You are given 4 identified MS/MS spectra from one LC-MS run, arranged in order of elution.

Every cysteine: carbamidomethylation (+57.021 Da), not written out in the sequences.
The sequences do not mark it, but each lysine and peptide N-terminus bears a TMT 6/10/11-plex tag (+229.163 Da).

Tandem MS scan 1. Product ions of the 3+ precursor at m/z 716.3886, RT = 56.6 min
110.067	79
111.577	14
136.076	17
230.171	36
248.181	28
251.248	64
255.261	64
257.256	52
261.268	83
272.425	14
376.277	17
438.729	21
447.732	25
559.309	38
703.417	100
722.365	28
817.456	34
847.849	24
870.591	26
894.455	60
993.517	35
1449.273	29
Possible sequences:
  ASGNYATVISHNPETK	0.90
Chemical formula: C88[13C]8H153N23[15N]2O30; Calculated monoisotopic mass: 2146.1424 Da; Residues the ladder does not order: A1-N4, A6-T7, I9-H11, P13-T15
Assignments: immonium Y at 136.076 | intact tag at 230.171 | y_1 at 376.277 | b_4 at 559.309 | y_4 at 703.417 | b_5 at 722.365 | y_5 at 817.456 | b_7 at 894.455 | b_8 at 993.517

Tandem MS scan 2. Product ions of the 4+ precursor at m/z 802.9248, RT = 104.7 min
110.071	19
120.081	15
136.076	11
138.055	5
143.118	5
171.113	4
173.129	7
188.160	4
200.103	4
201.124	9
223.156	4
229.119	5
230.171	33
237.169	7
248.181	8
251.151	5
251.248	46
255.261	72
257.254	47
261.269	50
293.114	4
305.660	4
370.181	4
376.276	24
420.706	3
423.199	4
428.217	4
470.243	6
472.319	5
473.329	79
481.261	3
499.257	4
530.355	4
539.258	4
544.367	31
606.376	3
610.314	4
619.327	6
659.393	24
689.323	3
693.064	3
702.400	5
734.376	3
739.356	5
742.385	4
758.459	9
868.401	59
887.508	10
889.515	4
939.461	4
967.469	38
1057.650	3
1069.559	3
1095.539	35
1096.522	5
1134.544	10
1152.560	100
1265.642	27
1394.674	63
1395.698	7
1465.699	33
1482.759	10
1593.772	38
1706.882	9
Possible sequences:
  NHEEEVQGLEAQIASSGLTVEVDAPK	0.99
Chemical formula: C132[13C]8H228N34[15N]2O49; Calculated monoisotopic mass: 3207.6665 Da; Residues the ladder does not order: N1-E3, I13-V20
Assignments: immonium H at 110.071 | int(GL-CO) at 143.118 | int(GL) at 171.113 | int(TV-CO) at 173.129 | int(AQ) at 200.103 | int(TV) at 201.124 | int(EV) at 229.119 | intact tag at 230.171 | y_2^2 at 237.169 | b_3^2 at 305.660 | b_4^2 at 370.181 | y_1 at 376.276 | int(QGLE) at 428.217 | y_2 at 473.329 | b_7-H2O^2 at 539.258 | y_3 at 544.367 | b_3 at 610.314 | y_4 at 659.393 | b_10-NH3^2 at 689.323 | b_4 at 739.356 | y_5 at 758.459 | b_5 at 868.401 | y_6 at 887.508 | b_6 at 967.469 | b_7 at 1095.539 | b_8-H2O at 1134.544 | b_8 at 1152.560 | b_9 at 1265.642 | b_10 at 1394.674 | b_11 at 1465.699 | b_12 at 1593.772

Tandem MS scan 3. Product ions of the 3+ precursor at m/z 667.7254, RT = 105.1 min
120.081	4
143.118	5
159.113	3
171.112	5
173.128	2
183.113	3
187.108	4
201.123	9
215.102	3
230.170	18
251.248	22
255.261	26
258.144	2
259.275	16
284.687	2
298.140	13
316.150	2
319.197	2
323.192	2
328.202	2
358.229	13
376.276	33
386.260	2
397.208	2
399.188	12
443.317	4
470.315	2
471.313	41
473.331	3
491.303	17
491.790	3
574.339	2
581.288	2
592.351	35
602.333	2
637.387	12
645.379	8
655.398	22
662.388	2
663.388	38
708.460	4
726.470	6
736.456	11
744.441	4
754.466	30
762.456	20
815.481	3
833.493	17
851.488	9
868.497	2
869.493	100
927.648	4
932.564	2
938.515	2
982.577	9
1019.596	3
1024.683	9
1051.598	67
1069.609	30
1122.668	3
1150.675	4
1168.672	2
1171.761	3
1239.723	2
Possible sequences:
  QLPSVDISVAVATDK	0.99
Chemical formula: C83[13C]8H155N19[15N]2O28; Calculated monoisotopic mass: 2000.1560 Da; Residues the ladder does not order: P3-S4
Assignments: int(VA-CO) at 143.118 | int(SV-CO) at 159.113 | int(VA) at 171.112 | int(IS-CO) at 173.128 | int(IS-H2O) at 183.113 | int(SV) at 187.108 | int(IS) at 201.123 | int(VD) at 215.102 | intact tag at 230.170 | int(SVA) at 258.144 | int(DIS-H2O) at 298.140 | int(DIS) at 316.150 | y_4-H2O^2 at 323.192 | b_1 at 358.229 | y_1 at 376.276 | int(PSVD) at 399.188 | a_2 at 443.317 | b_2 at 471.313 | y_2 at 491.303 | y_3-H2O at 574.339 | y_3 at 592.351 | b_4-H2O at 637.387 | y_4-H2O at 645.379 | b_4 at 655.398 | y_4 at 663.388 | a_5 at 726.470 | b_5-H2O at 736.456 | y_5-H2O at 744.441 | b_5 at 754.466 | y_5 at 762.456 | y_6-H2O at 815.481 | y_6 at 833.493 | b_6-H2O at 851.488 | b_6 at 869.493 | y_7 at 932.564 | b_7 at 982.577 | y_8 at 1019.596 | b_8-H2O at 1051.598 | b_8 at 1069.609 | b_9-H2O at 1150.675 | b_9 at 1168.672 | b_10 at 1239.723

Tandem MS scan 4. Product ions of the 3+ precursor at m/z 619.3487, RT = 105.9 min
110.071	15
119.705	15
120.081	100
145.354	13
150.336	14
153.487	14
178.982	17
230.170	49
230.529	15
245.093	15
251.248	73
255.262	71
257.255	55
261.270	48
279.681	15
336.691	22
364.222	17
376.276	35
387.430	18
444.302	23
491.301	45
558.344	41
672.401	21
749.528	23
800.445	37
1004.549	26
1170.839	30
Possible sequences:
  TLNNQFASFIDK	0.90
Chemical formula: C79[13C]8H136N18[15N]2O24; Calculated monoisotopic mass: 1855.0245 Da; Residues the ladder does not order: T1-L2, N4-Q5, F6-I10
Assignments: immonium F at 120.081 | intact tag at 230.170 | y_1 at 376.276 | b_2 at 444.302 | y_2 at 491.301 | b_3 at 558.344 | b_5 at 800.445

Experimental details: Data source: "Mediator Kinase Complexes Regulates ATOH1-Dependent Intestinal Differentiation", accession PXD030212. Derived from Mus musculus. Organoids lysed in NTEN buffer with protease/phosphatase inhibitors; immunoprecipitation with MED1, MED12, ARID1A or IgG on Protein A/G Dynabeads; TMT isobaric labelling; MS2 acquisition on Orbitrap Exploris 480. Sample details: material: small intestinal organoids. Digestion was done with trypsin. MS/MS acquired on Orbitrap Exploris 480.